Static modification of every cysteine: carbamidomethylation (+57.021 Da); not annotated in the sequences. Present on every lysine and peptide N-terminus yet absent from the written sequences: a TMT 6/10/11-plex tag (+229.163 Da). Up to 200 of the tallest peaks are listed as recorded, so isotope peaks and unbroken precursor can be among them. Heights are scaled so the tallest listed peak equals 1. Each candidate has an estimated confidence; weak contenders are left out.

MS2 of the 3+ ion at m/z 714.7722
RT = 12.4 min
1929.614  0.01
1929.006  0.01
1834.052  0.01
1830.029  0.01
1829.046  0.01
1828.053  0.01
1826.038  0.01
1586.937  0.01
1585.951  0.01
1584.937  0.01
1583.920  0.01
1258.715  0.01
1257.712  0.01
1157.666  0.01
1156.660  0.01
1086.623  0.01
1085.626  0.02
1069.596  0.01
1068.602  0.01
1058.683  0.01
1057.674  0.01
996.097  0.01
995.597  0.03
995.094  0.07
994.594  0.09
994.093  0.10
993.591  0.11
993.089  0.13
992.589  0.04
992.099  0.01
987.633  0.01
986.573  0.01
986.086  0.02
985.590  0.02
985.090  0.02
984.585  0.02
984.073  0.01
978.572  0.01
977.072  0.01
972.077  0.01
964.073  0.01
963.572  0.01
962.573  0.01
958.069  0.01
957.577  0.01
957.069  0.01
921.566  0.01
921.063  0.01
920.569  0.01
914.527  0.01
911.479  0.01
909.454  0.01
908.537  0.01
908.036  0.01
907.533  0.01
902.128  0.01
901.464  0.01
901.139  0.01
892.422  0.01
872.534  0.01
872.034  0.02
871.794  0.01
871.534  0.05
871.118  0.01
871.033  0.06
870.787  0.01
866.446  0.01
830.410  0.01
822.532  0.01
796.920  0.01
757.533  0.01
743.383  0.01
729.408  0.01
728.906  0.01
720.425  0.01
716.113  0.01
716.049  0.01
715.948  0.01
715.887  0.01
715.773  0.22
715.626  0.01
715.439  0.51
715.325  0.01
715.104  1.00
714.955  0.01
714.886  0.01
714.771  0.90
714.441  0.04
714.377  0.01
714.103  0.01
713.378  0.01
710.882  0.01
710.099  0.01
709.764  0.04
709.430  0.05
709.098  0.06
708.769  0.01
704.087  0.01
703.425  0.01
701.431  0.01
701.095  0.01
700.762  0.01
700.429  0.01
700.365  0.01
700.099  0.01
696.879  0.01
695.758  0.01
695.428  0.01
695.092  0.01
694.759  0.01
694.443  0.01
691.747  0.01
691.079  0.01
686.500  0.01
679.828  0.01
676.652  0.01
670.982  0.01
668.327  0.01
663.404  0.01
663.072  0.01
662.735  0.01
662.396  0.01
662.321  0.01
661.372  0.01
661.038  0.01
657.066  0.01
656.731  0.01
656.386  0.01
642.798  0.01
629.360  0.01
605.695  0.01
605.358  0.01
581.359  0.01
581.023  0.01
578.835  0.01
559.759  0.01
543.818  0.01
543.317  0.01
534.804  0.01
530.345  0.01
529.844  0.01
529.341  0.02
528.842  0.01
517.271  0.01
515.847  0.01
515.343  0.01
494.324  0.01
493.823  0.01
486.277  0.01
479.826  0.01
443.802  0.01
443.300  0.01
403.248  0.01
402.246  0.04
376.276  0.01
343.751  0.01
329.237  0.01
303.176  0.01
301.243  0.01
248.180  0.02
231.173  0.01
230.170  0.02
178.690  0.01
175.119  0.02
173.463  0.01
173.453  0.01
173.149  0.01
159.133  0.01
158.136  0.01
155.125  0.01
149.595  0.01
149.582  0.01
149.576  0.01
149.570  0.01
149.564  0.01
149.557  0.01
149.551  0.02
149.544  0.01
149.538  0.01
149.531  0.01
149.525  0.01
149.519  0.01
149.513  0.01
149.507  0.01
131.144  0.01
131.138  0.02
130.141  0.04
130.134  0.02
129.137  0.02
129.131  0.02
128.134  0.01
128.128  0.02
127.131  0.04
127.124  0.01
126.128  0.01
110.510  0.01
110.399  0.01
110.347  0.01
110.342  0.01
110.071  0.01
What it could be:
  VKAQTAPNKDVQR (confidence 99%)
Molecular formula: C85[13C]12H167N24[15N]3O26
Calculated monoisotopic mass: 2141.2889 Da
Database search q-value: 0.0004
Source protein: Alanine--tRNA ligase, cytoplasmic (AARS1, P49588)
Neutral mass: 2141.295 Da
Fragment ions: {"126.128": "tag reporter", "127.124": "tag reporter", "127.131": "tag reporter", "128.128": "tag reporter", "128.134": "tag reporter", "129.131": "tag reporter", "129.137": "tag reporter", "130.134": "tag reporter", "130.141": "tag reporter", "131.138": "tag reporter", "131.144": "tag reporter", "175.119": "y1", "230.170": "whole tag", "231.173": "whole tag M+1", "301.243": "a1", "303.176": "y2", "329.237": "b1", "343.751": "b2^2", "402.246": "y3", "403.248": "y3 M+1", "443.300": "b4^2", "443.802": "b4^2 M+1", "486.277": "y6-NH3^2", "493.823": "b5^2", "494.324": "b5^2 M+1", "517.271": "y4", "529.341": "b6^2", "529.844": "b6^2 M+1", "530.345": "b6^2 M+2", "534.804": "y7-NH3^2", "543.317": "y7^2", "543.818": "y7^2 M+1", "578.835": "y8^2", "605.358": "y12^3", "605.695": "y12^3 M+1", "629.360": "y9^2", "686.500": "b2", "708.769": "p-H2O^3", "709.098": "p-NH3^3", "709.430": "p-NH3^3 M+1", "709.764": "p-NH3^3 M+2", "710.099": "p-NH3^3 M+3", "714.771": "p^3", "715.104": "p^3 M+1", "715.439": "p^3 M+2", "715.773": "p^3 M+3", "728.906": "y11^2", "729.408": "y11^2 M+1", "757.533": "b3", "871.033": "b10^2", "871.534": "b10^2 M+1", "872.034": "b10^2 M+2", "872.534": "b10^2 M+3", "907.533": "y12^2", "908.036": "y12^2 M+1", "908.537": "y12^2 M+2", "920.569": "b11^2", "921.063": "b11^2 M+1", "921.566": "b11^2 M+2", "1057.674": "b6", "1058.683": "b6 M+1", "1068.602": "y7-NH3", "1069.596": "y7-NH3 M+1", "1085.626": "y7", "1086.623": "y7 M+1", "1156.660": "y8", "1157.666": "y8 M+1", "1257.712": "y9", "1258.715": "y9 M+1"}

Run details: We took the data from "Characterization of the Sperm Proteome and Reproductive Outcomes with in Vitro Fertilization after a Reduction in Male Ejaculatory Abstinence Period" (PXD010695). The analysed material came from Homo sapiens. The sample: material: sperm from semen; clinical group: normal. Digested with trypsin. The spectra come from Orbitrap Fusion, and fragmentation was by HCD.